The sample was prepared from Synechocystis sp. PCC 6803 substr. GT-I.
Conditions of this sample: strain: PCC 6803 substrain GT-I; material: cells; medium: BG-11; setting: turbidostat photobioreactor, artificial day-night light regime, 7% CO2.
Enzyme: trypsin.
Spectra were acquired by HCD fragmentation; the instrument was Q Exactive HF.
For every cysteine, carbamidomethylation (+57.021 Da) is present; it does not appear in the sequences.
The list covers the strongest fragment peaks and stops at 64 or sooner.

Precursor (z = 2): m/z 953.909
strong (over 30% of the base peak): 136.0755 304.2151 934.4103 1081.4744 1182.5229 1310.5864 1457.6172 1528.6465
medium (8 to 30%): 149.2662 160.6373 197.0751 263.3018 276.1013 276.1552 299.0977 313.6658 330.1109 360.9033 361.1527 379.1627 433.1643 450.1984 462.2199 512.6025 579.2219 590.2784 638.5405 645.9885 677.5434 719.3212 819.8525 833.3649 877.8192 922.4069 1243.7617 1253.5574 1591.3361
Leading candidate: YSQAM[Oxidation]GATFTNEQGEEK (0.99)
PTMs: oxidation on M5
Molecular formula: C79H119N21O32S
Share of listed intensity explained: 71%
From protein: Proline--tRNA ligase (proS, P73942)
Location: 449-465
Neutral mass: 1905.803 Da
Stretches of unproven order: Y1-Q3, G14-E15, E16-K17
Interpreted peaks: imm. Y at 136.08 | int AM[Oxidation]G at 276.10 | y2 at 276.16 | b3-H2O at 361.15 | b3 at 379.16 | b4 at 450.20 | y4 at 462.22 | b5-H2O at 579.22 | y5 at 590.28 | y6 at 719.32 | y15-H2O²⁺ at 819.85 | y7 at 833.36 | y8 at 934.41 | y9 at 1081.47 | y10 at 1182.52 | y11 at 1253.56 | y12 at 1310.59 | y13 at 1457.62 | y14 at 1528.65